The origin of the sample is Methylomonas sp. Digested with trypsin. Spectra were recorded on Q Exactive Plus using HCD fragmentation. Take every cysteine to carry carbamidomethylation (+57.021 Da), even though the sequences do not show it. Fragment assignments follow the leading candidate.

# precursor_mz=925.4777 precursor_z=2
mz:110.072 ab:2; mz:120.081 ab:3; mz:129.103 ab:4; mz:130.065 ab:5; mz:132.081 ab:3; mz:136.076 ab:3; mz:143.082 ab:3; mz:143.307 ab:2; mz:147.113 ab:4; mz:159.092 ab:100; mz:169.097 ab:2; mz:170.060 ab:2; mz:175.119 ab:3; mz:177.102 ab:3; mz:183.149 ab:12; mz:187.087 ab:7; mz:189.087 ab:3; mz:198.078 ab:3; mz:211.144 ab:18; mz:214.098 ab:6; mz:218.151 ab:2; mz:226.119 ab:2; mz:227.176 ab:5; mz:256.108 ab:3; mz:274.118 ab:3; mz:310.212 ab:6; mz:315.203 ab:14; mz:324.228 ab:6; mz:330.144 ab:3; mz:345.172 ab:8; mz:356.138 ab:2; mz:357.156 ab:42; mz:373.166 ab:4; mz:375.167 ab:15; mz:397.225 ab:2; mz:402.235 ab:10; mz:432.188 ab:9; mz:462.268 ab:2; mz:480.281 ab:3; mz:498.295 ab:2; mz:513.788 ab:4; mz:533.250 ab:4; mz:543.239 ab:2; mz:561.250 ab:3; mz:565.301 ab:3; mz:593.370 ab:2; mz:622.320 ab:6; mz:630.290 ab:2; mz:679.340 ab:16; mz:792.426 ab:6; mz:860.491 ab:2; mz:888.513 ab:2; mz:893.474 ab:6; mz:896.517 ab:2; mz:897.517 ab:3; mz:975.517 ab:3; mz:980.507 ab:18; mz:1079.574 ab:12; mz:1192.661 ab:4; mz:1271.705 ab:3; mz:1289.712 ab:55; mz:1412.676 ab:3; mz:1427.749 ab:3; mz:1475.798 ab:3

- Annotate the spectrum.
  {"129.10": "y1-H2O", "136.08": "imm Y", "147.11": "y1", "159.09": "imm W", "169.10": "PA internal", "183.15": "PI-CO internal", "189.09": "b2", "211.14": "PI internal", "218.15": "y2", "256.11": "SW-H2O internal", "274.12": "SW internal", "310.21": "PIV internal", "315.20": "y3", "345.17": "WW-CO internal", "357.16": "b3-H2O", "373.17": "WW internal", "375.17": "b3", "397.23": "WPI internal", "402.24": "y4", "498.30": "PIVST internal", "533.25": "a4", "543.24": "b4-H2O", "561.25": "b4", "565.30": "y5", "622.32": "y6", "679.34": "y7", "792.43": "y8", "893.47": "y9", "980.51": "y10", "1079.57": "y11", "1192.66": "y12", "1271.71": "y13-H2O", "1289.71": "y13", "1475.80": "y14"}

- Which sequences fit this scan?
  TSWWPIVSTLGGYSPAK (confident, 99%)

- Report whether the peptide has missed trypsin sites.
  Count: 0.

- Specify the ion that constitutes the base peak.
  That peak, m/z 159.092, is imm W: the immonium ion of tryptophan.